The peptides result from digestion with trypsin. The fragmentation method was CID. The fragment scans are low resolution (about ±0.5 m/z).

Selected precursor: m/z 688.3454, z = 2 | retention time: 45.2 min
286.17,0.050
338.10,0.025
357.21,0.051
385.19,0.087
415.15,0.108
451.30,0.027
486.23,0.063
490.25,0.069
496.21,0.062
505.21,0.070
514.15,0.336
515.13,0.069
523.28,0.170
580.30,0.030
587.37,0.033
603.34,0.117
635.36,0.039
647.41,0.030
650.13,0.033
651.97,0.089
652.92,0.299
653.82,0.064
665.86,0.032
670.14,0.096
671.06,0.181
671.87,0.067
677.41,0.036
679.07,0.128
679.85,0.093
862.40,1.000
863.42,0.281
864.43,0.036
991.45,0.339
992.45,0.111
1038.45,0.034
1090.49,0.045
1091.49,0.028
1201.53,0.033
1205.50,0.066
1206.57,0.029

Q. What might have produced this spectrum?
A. AVDVEPANELYR
How sure: 0.99

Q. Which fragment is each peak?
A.
ion	m/z
b3	286.17
y2	338.10
a4	357.21
b4	385.19
y3	451.30
a5	486.23
b5	514.15
b5 isotope	515.13
y4	580.30
y10++	603.34
y11++	652.92
y5-NH3	677.41
parent-H2O++	679.07
y7	862.40
y7 isotope	863.42
y8	991.45
y8 isotope	992.45
b10	1038.45
y9	1090.49
y9 isotope	1091.49
b11	1201.53
y10	1205.50
y10 isotope	1206.57

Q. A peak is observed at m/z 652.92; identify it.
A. The ion observed at m/z 652.92 is y11++. It represents the last 11 residues (VDVEPANELYR), charge 2+.